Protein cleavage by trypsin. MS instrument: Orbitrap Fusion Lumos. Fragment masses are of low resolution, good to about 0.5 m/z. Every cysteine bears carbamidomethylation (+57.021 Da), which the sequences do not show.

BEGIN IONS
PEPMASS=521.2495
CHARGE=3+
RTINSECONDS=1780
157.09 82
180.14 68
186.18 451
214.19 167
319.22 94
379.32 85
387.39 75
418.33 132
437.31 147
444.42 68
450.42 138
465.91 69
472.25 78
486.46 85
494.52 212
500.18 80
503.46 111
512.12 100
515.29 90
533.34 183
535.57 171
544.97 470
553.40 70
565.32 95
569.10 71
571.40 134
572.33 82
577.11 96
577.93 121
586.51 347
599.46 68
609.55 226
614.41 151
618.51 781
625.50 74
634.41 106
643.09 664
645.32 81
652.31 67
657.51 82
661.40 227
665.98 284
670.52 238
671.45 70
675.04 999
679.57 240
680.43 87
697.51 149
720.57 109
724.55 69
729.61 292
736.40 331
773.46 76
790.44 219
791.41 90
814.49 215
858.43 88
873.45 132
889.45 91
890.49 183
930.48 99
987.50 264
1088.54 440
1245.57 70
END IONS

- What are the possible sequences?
  NVIM(ox)TGGHGNWFGR
Probability: 99%
Other possibilities: none

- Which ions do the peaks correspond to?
    675.04 y12^2
  618.51 y11^2
  544.97 y10^2
  186.18 a2
  1088.54 y10
  736.40 y6
  665.98 b12^2 or y12-18^2
  987.50 y9
  661.40 y5-18
  494.52 y9^2
  214.19 b2
  614.41 b6-18
  437.31 y7^2
  450.42 y12^3
  873.45 y7
  930.48 y8
  565.32 y4
  515.29 precursor-18^3
  379.32 y3
  157.09 y1-18
  465.91 y8^2
  724.55 y13^2

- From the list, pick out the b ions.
  b2.

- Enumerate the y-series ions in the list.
  y3, y4, y6, y7, y8, y9, y10, y11, y12 and y13.

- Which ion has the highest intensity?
  The ion at m/z 675.04 is y12^2, corresponding to the last 12 residues (IMTGGHGNWFGR), charge 2+.

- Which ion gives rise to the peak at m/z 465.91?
  What appears at m/z 465.91 is y8^2, namely the last 8 residues (GHGNWFGR), charge 2+.